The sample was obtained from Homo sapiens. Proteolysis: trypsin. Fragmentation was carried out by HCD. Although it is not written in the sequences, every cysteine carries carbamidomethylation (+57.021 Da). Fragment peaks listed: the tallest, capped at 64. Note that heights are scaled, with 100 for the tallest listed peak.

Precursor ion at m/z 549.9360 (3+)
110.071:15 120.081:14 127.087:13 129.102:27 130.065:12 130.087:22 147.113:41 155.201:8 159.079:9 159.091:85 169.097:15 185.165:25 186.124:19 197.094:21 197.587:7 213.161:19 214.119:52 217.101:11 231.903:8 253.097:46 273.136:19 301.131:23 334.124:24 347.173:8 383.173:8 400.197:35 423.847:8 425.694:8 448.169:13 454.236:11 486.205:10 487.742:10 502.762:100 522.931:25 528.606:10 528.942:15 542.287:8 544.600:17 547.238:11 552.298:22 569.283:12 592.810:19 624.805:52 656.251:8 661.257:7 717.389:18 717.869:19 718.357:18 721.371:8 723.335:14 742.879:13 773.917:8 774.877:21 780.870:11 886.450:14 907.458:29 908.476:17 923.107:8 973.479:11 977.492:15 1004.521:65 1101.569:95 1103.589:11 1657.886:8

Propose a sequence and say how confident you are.
VNWM(ox)PPPSRADSFK
Chance of being right: 0.99

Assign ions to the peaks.
y1 147.113 | y8 907.458 | y8++ 454.236 | y9 1004.521 | y9++ 502.762 | y10 1101.569 | y11++ 624.805 | y13++ 774.877 | b2 214.119 | b3 400.197 | b4 547.238 | y1-H2O 129.102 | y1-NH3 130.087 | y10-H2O++ 542.287 | y11-CH4SO++ 592.810 | b2-NH3 197.094 | b3-NH3 383.173 | b6-H2O 723.335 | a2 186.124 | p-CH4SO+++ 528.606 | internal-NW-CO 273.136 | internal-NW 301.131 | internal-WM(ox) 334.124 | imm(F) 120.081 | imm(W) 159.091 | p-CH4SO+++ 13C 528.942

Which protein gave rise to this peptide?
Putative tenascin-XA (TNXA, Q16473), residues 262 to 275; the same sequence is also encoded elsewhere (other genes: 1).

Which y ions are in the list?
y1, y8, y9, y10, y11 and y13.

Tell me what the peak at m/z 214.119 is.
That peak, m/z 214.119, is b2: the first 2 residues (VN), charge 1+.